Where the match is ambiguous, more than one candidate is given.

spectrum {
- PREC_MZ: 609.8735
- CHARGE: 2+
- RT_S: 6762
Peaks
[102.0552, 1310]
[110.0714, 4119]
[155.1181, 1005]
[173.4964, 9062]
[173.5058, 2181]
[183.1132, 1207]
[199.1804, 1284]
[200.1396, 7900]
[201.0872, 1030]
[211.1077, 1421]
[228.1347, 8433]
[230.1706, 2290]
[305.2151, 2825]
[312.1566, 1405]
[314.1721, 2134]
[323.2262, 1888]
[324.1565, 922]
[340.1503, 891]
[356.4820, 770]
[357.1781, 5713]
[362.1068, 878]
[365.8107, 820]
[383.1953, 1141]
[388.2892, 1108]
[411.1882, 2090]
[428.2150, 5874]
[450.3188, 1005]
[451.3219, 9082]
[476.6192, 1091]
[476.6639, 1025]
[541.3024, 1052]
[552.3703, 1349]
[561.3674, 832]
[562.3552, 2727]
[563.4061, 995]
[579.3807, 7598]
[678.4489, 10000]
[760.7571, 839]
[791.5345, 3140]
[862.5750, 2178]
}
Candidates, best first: {"NLEAIVQK[TMTpro]": "99%"}
Monoisotopic mass: 1217.7304 Da | Mass error: +1.7 ppm | Bond coverage: 6 of 7 | Protein: NADP-dependent malic enzyme (Me1, P06801) | Protein positions: 363-370 | Neutral mass: 1217.732 Da | Order taken from the database: N1-L2
Fragment annotation: 678.45 is y3, 451.32 is y1, 228.13 is b2, 200.14 is a2, 579.38 is y2, 428.22 is b4, 357.18 is b3, 791.53 is y4, 305.22 is intact tag, 562.36 is y2-NH3, 862.58 is y5, 314.17 is LEA internal, 411.19 is b4-NH3, 211.11 is b2-NH3, 102.06 is E immonium, 541.30 is b5, 201.09 is EA internal, 340.15 is b3-NH3, 561.37 is y2-H2O

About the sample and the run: Sample source (organism): Mus musculus. The sample was digested using trypsin. For these measurements the instrument was Orbitrap Fusion and fragmentation was done by HCD.